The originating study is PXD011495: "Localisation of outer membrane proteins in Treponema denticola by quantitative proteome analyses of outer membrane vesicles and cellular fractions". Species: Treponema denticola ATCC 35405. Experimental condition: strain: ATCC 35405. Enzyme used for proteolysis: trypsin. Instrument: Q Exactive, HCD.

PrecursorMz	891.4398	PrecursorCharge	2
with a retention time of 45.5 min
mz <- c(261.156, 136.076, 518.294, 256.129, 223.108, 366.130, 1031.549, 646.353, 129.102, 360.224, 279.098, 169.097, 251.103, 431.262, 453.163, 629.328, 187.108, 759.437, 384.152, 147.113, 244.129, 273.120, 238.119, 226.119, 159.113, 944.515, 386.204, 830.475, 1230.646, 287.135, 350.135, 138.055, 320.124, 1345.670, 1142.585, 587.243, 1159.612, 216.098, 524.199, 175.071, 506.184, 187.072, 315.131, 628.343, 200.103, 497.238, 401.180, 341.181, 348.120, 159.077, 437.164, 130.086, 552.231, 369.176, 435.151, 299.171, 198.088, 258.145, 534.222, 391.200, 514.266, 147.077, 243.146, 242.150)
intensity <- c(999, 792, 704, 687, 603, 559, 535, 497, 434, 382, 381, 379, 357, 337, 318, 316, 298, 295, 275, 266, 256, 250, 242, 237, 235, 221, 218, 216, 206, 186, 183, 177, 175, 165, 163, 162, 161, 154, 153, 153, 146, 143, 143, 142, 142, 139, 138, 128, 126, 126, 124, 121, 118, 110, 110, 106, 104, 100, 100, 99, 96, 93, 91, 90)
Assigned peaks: y1-H2O at 129.102; y1-NH3 at 130.086; immonium Y at 136.076; internal SS-CO at 147.077; y1 at 147.113; internal SA at 159.077; a2 at 159.113; b2-H2O at 169.097; internal SS at 175.071; internal DA at 187.072; b2 at 187.108; internal QS-H2O at 198.088; internal AQ at 200.103; internal QS at 216.098; internal SY-CO at 223.108; internal IQ at 242.150; y2-H2O at 243.146; y2-NH3 at 244.129; internal SY at 251.103; b3-H2O at 256.129; internal SAV at 258.145; y2 at 261.156; internal SNA at 273.120; internal YD at 279.098; internal AQS at 287.135; internal NAI at 299.171; internal DAQ at 315.131; internal SYD-H2O at 348.120; internal YDA at 350.135; y3 at 360.224; internal SYD at 366.130; internal SNAI at 386.204; internal AQSN at 401.180; y4 at 431.262; internal SYDA at 437.164; internal SSYD at 453.163; y5 at 518.294; b5-H2O at 534.222; b5 at 552.231; y6-H2O at 628.343; y6-NH3 at 629.328; y6 at 646.353; y7 at 759.437; y8 at 830.475; y9 at 944.515; y10 at 1031.549; y11-NH3 at 1142.585; y11 at 1159.612; y12 at 1230.646; y13 at 1345.670
Candidates: {"VSSYDAQSNAIQSAVNK": "99%"}
Modified residues: none; Molecular formula: C74H120N22O29; Theoretical neutral mass: 1780.8592 Da; Explained intensity: 86%; Bonds covered: 14 of 16; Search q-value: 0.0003; Protein: Lipoprotein (TDE_0732, Q73PR4); Location: 318-334; Observed mass: 1780.865 Da; Stretches of unproven order: V1-S2, S3-Y4